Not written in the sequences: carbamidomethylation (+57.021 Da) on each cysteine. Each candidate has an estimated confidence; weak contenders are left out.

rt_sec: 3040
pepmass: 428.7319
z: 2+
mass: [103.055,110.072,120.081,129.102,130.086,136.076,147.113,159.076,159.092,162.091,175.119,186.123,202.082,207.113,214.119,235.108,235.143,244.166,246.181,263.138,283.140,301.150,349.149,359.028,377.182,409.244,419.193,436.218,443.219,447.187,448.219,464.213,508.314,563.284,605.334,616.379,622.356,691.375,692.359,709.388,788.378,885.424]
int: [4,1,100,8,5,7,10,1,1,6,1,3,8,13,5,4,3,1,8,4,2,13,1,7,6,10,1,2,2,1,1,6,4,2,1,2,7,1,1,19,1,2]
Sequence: YAVNYVK - 0.75 / YANVYVK - 0.15
Observed mass: 855.449 Da
Ion assignments, taking the likeliest candidate: 147.113 y1 +K, 246.181 y2 +V, 409.244 y3 +Y, 622.356 y5 +VN, 235.108 b2 +YA, 448.219 b4 +VN, 129.102 y1-H2O, 130.086 y1-NH3, 605.334 y5-NH3, 207.113 a2, 377.182 int VNY, 136.076 immonium Y

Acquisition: Protease for the digest: trypsin. Recorded on Q Exactive.